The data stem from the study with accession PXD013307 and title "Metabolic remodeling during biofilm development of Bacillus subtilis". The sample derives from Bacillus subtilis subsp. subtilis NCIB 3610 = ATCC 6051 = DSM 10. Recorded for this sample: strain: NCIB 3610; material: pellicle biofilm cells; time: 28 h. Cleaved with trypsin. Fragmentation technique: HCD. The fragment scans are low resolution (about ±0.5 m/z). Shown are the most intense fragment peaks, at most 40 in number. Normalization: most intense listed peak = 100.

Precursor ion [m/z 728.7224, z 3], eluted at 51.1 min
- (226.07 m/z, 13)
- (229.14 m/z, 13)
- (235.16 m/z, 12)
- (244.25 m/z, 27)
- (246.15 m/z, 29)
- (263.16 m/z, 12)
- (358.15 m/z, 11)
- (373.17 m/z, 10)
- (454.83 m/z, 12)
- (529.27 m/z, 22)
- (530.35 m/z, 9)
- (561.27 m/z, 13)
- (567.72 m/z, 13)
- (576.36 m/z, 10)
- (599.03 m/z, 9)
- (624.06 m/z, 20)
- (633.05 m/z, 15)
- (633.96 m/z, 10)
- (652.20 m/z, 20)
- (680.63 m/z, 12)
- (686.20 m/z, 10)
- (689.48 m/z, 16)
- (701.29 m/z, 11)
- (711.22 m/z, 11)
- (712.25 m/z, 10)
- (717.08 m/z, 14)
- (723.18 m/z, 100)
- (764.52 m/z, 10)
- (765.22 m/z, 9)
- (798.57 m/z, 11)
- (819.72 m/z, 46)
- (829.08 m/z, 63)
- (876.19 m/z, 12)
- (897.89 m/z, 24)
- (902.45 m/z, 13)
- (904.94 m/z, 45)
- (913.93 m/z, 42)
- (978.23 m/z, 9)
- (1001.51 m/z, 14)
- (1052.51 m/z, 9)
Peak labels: y(2) = 246.15; y(5) = 529.27; y(13)^2 = 764.52; y(14)^2 = 829.08; y(15)^2 = 897.89; y(15)^3 = 599.03; y(16)^3 = 652.20; b(9)^2 = 576.36; b(10)^2 = 633.05; b(11)^2 = 689.48; b(15)^2 = 913.93; y(2)-NH3 = 229.14; y(8)-H2O = 902.45; b(3)-H2O = 373.17; b(15)-H2O^2 or b(15)-NH3^2 = 904.94; y(5) 13C = 530.35
Call: ETC[+57.0215]HELRPQLLYDLGLVK
Confidence: almost certain, 99%
Close rivals: none found
Modified residues: carbamidomethylation on C3; Calculated monoisotopic mass: 2183.1409 Da; Cleavages seen: 10 of 17; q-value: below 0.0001; Organism: Bacillus subtilis